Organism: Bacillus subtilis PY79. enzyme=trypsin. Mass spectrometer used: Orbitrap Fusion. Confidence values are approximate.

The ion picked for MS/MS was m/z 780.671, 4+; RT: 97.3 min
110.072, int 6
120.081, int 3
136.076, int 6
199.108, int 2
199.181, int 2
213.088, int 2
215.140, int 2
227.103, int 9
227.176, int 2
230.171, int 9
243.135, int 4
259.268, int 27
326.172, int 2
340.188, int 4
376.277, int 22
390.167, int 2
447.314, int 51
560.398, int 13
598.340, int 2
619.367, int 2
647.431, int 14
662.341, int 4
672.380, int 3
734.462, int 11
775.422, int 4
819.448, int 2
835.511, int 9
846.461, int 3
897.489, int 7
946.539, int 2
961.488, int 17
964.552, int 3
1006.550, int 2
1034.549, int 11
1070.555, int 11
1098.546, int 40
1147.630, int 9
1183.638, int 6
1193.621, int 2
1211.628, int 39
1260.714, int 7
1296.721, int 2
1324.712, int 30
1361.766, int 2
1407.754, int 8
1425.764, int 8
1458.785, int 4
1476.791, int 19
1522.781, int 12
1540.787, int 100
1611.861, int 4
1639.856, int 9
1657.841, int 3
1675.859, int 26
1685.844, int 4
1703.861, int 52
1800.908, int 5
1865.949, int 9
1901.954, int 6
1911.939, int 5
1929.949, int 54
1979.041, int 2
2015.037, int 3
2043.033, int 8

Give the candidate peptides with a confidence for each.
  [+229.1629]-DM[+15.9949]AVLADHLITDYPEILETSSIAK[+229.1629] 0.99

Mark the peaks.
1540.787 -> b12, 1929.949 -> b15, 1703.861 -> b13, 447.314 -> y2, 1098.546 -> b8, 1211.628 -> b9, 1324.712 -> b10, 1675.859 -> a13, 376.277 -> y1, 1476.791 -> b12-64, 961.488 -> b7, 647.431 -> y4, 560.398 -> y3, 1522.781 -> b12-18, 1070.555 -> a8, 1034.549 -> b8-64, 734.462 -> y5, 230.171 -> cleaved tag, 1865.949 -> b15-64, 227.103 -> internal PE, 1639.856 -> b13-64, 835.511 -> y6, 1147.630 -> b9-64, 1407.754 -> b11-18, 2043.033 -> b16, 1425.764 -> b11, 897.489 -> b7-64, 1260.714 -> b10-64, 136.076 -> immonium Y, 1183.638 -> a9, 1901.954 -> a15, 110.072 -> immonium H, 1800.908 -> b14, 1911.939 -> b15-18, 775.422 -> b5, 243.135 -> internal EI, 662.341 -> b4, 340.188 -> internal PEI, 1685.844 -> b13-18, 846.461 -> b6, 2015.037 -> a16, 964.552 -> y7, 199.108 -> internal PE-28, 1296.721 -> a10, 946.539 -> y7-18, 215.140 -> internal IT, 390.167 -> internal YPE, 1979.041 -> b16-64, 1361.766 -> b11-64, 227.176 -> internal LI, 598.340 -> b4-64, 199.181 -> internal LI-28

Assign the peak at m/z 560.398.
The ion y3 accounts for m/z 560.398: the last 3 residues (IAK), charge 1+.

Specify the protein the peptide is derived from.
D-alanyl-D-alanine carboxypeptidase DacA (dacA, P08750), residues 199 to 222.

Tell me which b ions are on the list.
b4, b5, b6, b7, b8, b9, b10, b11, b12, b13, b14, b15 and b16.

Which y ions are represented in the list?
y1, y2, y3, y4, y5, y6 and y7.